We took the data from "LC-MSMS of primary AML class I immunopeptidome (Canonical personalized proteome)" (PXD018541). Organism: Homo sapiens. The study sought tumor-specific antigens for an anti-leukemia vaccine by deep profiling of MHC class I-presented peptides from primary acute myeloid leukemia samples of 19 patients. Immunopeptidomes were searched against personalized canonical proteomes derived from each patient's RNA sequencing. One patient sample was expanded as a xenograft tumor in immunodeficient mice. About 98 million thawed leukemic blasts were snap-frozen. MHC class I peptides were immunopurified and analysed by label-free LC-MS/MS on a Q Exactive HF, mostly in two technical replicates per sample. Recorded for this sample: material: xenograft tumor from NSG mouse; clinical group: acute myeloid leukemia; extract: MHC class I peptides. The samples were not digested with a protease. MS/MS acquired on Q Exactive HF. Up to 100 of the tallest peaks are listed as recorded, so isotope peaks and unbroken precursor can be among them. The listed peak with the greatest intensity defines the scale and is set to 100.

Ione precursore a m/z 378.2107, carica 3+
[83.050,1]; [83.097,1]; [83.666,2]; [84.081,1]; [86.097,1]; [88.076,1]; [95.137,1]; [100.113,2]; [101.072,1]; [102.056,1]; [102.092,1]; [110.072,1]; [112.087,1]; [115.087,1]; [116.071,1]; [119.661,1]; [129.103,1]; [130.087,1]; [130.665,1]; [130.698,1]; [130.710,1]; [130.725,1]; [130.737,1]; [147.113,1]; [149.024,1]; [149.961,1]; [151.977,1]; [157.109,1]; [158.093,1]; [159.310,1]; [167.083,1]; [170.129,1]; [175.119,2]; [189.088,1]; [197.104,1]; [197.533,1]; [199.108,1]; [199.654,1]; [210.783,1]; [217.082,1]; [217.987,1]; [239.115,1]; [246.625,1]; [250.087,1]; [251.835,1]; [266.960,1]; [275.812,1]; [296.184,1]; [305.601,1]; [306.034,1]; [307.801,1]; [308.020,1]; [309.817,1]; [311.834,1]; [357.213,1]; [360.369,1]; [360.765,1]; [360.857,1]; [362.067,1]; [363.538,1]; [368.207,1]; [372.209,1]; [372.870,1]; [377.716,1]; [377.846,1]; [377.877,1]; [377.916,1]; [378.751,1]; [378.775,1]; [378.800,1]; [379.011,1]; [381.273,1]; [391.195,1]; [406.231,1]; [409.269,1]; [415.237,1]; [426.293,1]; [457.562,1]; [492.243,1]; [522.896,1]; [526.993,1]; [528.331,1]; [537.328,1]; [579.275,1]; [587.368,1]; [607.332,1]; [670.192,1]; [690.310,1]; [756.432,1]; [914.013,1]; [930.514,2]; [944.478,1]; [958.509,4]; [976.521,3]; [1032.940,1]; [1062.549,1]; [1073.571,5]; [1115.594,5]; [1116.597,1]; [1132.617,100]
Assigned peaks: 175.119: y1+ | 391.195: y3+ | 492.243: y4+ | 246.625: y4++ | 579.275: y5+ | 976.521: y8+ | 157.109: b2++ | 426.293: b3+ | 415.237: b7++ | 958.509: b8+ | 158.093: y1-NH3+ | 690.310: y6-NH3+ | 296.184: b2-NH3+ | 409.269: b3-NH3+ | 537.328: b4-NH3+ | 406.231: b7-H2O++ | 930.514: a8+ | 372.209: prec-H2O+++ | 1132.617: prec+ | 86.097: immonium L/I | 101.072: immonium Q | 102.056: immonium E | 112.087: immonium R-NH3
Proposed sequence: RRLQSTSER (prob. 90%)
Modifications: none | Calculated monoisotopic mass: 1131.6109 Da | Precursor error: -0.5 ppm | Bond coverage: 8 of 8 | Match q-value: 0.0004 | Protein's organism: Homo sapiens | Measured neutral mass: 1131.610 Da